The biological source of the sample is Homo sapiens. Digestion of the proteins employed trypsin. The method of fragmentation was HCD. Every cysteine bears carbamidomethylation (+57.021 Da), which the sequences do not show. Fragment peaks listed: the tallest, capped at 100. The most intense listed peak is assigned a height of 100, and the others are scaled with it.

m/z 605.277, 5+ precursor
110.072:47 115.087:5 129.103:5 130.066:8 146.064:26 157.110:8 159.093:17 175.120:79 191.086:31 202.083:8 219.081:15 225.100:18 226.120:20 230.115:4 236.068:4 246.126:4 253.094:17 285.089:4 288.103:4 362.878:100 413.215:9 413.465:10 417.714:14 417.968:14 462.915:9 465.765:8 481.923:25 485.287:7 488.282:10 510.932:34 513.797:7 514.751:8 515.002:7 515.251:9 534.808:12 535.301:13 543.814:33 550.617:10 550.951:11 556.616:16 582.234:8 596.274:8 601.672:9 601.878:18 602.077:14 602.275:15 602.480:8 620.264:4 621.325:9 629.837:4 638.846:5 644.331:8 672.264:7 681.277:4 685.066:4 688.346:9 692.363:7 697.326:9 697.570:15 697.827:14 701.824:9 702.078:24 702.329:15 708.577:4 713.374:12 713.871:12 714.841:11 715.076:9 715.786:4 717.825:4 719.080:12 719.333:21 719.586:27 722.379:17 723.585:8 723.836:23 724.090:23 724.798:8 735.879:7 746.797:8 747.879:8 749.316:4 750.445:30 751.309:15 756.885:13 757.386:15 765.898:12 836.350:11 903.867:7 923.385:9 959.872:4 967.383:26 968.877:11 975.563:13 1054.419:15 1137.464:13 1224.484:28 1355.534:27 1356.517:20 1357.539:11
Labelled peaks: 175.12 (y1) | 543.81 (y10++) | 362.88 (y10+++) | 629.84 (y12++) | 462.92 (y14+++) | 722.38 (y15++) | 481.92 (y15+++) | 765.90 (y16++) | 510.93 (y16+++) | 556.62 (y17+++) | 219.08 (b2) | 751.31 (b7) | 967.38 (b9) | 1054.42 (b10) | 1355.53 (b12) | 746.80 (b13++) | 968.88 (b19++) | 157.11 (y1-H2O) | 534.81 (y10-H2O++) | 535.30 (y10-NH3++) | 621.33 (y12-NH3++) | 713.37 (y15-H2O++) | 713.87 (y15-NH3++) | 756.89 (y16-H2O++) | 757.39 (y16-NH3++) | 288.10 (b3-H2O) | 959.87 (b19-H2O++) | 191.09 (a2) | 601.67 (prec-H2O^5) | 601.88 (prec-NH3^5) | 202.08 (internal-SGG) | 225.10 (internal-HS) | 226.12 (internal-PAG) | 253.09 (internal-DH) | 110.07 (H immonium) | 159.09 (W immonium) | 602.08 (prec-NH3^5 13C) | 602.28 (prec-NH3^5 13C2) | 602.48 (prec-NH3^5 13C3)
Candidates: {"MSSSSRDSESWDHSGGAGDSSRSPAGLRR": "90%"}
Chemical formula: C118H188N44O48S
Theoretical neutral mass: 3021.3343 Da
Explained intensity: 54%
Protein match: Rabphilin-3A (RPH3A, Q9Y2J0)
Stretches of unproven order: M1-S2, S3-D7, S8-E9, W11-D12, G16-A17, G18-D19, S20-R28